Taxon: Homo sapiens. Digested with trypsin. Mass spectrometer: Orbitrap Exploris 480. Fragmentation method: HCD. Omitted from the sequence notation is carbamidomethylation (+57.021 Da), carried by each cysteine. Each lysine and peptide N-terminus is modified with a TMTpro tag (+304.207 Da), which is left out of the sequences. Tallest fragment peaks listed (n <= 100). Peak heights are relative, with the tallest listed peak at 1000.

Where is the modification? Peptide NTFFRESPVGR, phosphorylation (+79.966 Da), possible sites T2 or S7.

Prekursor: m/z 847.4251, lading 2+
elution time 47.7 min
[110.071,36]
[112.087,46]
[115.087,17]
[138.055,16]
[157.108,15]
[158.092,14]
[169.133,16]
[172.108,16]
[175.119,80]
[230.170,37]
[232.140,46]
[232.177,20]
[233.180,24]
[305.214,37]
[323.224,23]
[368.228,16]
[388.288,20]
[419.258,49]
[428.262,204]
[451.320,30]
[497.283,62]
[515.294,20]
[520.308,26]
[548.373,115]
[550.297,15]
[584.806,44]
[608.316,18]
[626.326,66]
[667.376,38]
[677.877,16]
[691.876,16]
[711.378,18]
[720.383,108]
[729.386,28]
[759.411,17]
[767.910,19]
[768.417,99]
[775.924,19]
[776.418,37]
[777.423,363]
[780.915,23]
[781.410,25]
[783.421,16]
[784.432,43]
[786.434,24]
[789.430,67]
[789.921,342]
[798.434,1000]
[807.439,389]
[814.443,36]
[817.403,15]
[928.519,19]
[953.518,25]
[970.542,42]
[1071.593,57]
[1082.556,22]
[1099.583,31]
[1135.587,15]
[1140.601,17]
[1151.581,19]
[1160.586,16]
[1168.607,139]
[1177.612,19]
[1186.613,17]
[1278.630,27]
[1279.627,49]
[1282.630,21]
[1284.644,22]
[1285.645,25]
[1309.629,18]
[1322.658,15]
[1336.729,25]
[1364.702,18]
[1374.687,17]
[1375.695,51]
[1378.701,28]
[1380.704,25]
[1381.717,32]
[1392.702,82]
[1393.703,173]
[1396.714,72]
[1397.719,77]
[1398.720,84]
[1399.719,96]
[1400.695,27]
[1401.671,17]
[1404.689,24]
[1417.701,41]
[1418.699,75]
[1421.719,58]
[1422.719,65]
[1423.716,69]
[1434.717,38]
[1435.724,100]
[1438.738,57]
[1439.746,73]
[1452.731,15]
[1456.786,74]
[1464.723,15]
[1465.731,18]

Checked against b3 at 667.376, b4 at 814.443 and b5 at 970.542: S7 fits, no fit for T2. Answer: S7 (NTFFRES[Phospho]PVGR).

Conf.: 0.99
Peak assignments: y1 = 175.119, y2 = 232.140, y4 = 428.262, b1 = 419.258, b2 = 520.308, b3 = 667.376, b4 = 814.443, b5 = 970.542, b6 = 1099.583, b6^2 = 550.297, y1-H2O = 157.108, y1-NH3 = 158.092, y5-H3PO4 = 497.283, y6-H3PO4 = 626.326, y10-H3PO4 = 1177.612, b5-NH3 = 953.518, b6-NH3 = 1082.556, b7-H3PO4 = 1168.607, b7-H3PO4^2 = 584.806, b10-H3PO4^2 = 711.378, a6 = 1071.593, parent-H3PO4^2 = 798.434, immonium R-NH3 = 112.087, cleaved tag = 305.214